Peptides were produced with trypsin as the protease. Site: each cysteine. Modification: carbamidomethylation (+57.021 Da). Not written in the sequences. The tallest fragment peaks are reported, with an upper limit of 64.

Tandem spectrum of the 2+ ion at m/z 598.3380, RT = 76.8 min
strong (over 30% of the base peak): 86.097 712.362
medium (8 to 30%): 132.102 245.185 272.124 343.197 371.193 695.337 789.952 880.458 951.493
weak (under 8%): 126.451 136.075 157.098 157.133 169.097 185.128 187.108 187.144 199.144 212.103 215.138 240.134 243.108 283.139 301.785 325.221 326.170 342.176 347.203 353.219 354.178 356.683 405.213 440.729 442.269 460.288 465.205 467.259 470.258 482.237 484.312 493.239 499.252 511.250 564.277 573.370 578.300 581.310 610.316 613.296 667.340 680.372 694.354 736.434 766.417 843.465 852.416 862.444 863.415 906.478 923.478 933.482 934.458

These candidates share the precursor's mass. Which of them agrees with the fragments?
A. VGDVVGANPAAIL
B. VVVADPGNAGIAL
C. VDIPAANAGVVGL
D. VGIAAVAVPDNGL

A, VGDVVGANPAAIL. The number of matched b and y ions is 10 for A, 3 for B, 1 for C and 2 for D.

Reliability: 99%
Matched peaks:
- immonium L/I, 86.097
- y1, 132.102
- b2, 157.098
- int. AI-CO, 157.133
- int. PA, 169.097
- int. AI, 185.128
- int. VV, 199.144
- int. NP, 212.103
- int. PAA, 240.134
- int. GAN, 243.108
- y2, 245.185
- b3, 272.124
- int. ANP, 283.139
- int. VGAN, 342.176
- a4, 343.197
- int. PAAI, 353.219
- int. ANPA, 354.178
- b4, 371.193
- a5, 442.269
- b5, 470.258
- y5, 484.312
- b8-H2O, 694.354
- b8-NH3, 695.337
- b8, 712.362
- b10-H2O, 862.444
- b10-NH3, 863.415
- b10, 880.458
- b11-H2O, 933.482
- b11-NH3, 934.458
- b11, 951.493